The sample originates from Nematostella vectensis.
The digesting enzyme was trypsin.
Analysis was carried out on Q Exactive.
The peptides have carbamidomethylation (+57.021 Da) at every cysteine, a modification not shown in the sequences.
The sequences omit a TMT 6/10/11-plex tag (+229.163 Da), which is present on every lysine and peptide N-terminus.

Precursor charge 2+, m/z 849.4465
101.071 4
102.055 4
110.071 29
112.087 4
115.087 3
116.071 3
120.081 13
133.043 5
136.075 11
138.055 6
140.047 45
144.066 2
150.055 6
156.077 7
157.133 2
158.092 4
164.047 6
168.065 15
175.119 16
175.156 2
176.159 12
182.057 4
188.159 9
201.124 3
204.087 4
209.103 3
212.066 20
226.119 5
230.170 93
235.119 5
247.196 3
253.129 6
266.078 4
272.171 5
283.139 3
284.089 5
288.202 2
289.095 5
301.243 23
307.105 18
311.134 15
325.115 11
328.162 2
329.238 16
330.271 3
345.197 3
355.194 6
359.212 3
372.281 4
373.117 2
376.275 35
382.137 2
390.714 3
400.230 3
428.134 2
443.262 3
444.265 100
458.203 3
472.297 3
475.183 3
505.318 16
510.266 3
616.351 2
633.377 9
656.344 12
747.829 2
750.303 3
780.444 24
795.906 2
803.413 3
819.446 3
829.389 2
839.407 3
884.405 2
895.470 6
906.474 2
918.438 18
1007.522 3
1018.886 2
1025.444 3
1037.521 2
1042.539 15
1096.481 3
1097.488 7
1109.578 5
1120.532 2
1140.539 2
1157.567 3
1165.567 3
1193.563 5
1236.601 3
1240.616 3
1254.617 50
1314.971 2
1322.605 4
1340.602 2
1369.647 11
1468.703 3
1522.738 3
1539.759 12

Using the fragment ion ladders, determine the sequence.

The neutral mass is 1696.878 Da for the 2+ precursor at m/z 849.4465.

Series: y; read from: C-terminus; start: water plus a proton (19.018):
y1 376.275: +357.257 = K(+229.16)
y2 505.318: +129.043 = E
y3 633.377: +128.059 = Q
y4 780.444: +147.067 = F
y5 895.470: +115.026 = D
y6 1042.539: +147.069 = F
y7 1157.567: +115.028 = D
y8 1254.617: +97.050 = P
y9 1369.647: +115.030 = D
Going from the last y ion to the whole peptide (MH+): 328.24 = V with the terminal +229.16

From a start of one proton (1.007), the b ions read from the N-terminal end:
b1 329.238: +328.231 = V with the terminal +229.16
b2 444.265: +115.027 = D
b4 656.344: +212.079 = a gap that may be D + P (this step gives no order)
b5 803.413: +147.069 = F
b6 918.438: +115.025 = D
b8 1193.563: +275.125 = a gap that may be F + Q (this step gives no order)
b9 1322.605: +129.042 = E
MH+ minus water minus the last b ion: 357.27 = K(+229.16)

Answer: the peptide is VDPDFDFQEK, with calculated mass 1696.871 Da.

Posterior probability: 99%
Matched peaks: [(101.071, "immonium Q"), (102.055, "immonium E"), (120.081, "immonium F"), (230.170, "cleaved tag"), (301.243, "a(1)"), (329.238, "b(1)"), (376.275, "y(1)"), (444.265, "b(2)"), (475.183, "int(DPDF)"), (505.318, "y(2)"), (616.351, "y(3)-NH3"), (633.377, "y(3)"), (656.344, "b(4)"), (750.303, "int(PDFDFQ)"), (780.444, "y(4)"), (803.413, "b(5)"), (895.470, "y(5)"), (918.438, "b(6)"), (1042.539, "y(6)"), (1140.539, "y(7)-NH3"), (1157.567, "y(7)"), (1165.567, "a(8)"), (1193.563, "b(8)"), (1236.601, "y(8)-H2O"), (1254.617, "y(8)"), (1322.605, "b(9)"), (1369.647, "y(9)")]